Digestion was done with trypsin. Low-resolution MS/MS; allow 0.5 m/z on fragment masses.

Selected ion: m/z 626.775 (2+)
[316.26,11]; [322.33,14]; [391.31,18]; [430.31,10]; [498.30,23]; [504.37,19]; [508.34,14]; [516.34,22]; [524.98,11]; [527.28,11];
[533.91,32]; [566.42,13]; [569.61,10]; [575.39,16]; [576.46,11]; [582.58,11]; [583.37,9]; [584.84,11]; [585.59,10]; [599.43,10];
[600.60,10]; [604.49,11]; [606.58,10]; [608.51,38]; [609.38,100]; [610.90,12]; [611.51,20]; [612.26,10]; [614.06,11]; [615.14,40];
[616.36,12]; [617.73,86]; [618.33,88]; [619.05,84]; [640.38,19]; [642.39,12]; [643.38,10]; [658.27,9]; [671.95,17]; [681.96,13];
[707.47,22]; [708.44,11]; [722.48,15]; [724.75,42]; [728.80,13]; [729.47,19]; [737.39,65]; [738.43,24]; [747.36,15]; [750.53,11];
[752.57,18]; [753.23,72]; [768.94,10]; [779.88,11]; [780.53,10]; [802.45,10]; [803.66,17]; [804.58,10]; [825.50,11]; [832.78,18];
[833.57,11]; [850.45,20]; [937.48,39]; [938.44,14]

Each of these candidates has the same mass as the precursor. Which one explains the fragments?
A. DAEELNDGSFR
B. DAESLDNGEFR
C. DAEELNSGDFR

B
Ion matches (b and y): 6 for A, 10 for B and 6 for C.

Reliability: high, 99%
Assigned peaks:
b3 316.26
y2 322.33
b5-H2O 498.30
y4 508.34
b5 516.34
y9^2 533.91
prec-H2O^2 617.73
y6 737.39
y6+i 738.43
b8 802.45
y7 850.45
y8 937.48
y8+i 938.44